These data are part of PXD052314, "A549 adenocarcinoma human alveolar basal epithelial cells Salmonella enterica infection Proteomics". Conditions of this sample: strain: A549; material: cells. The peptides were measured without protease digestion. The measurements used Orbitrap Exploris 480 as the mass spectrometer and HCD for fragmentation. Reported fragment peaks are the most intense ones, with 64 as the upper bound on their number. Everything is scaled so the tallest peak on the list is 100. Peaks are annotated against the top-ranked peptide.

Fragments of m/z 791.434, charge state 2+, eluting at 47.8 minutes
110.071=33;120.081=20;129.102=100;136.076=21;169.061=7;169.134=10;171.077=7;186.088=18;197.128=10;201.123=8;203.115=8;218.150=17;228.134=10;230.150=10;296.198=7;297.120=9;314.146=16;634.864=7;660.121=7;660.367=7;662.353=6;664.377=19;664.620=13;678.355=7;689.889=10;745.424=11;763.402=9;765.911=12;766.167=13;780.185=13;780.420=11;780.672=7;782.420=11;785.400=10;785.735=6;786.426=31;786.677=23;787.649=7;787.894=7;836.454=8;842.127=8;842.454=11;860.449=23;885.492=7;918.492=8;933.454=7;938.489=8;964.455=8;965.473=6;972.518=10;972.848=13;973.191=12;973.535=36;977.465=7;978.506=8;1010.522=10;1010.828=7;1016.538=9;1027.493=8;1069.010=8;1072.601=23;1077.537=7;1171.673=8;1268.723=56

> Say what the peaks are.
b2-NH3 (169.061), b2 (186.088), y2-NH3 (201.123), y2 (218.150), int PVV (296.198), b3-NH3 (297.120), b3 (314.146), y13 2+ (634.864), y14-H2O 2+ (689.889), y8 (745.424), y9 (860.449), y10 (973.535), y11 (1072.601), b11-H2O (1077.537), y12 (1171.673), y13 (1268.723)

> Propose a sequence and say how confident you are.
ANQPVVIDNGSGVIKA
Conf.: 0.99

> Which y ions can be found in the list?
y2, y8, y9, y10, y11, y12 and y13.

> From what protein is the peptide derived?
Beta-centractin (ACTR1B, P42025, Homo sapiens), residues 8 to 23 (other genes whose proteins hold it: 1).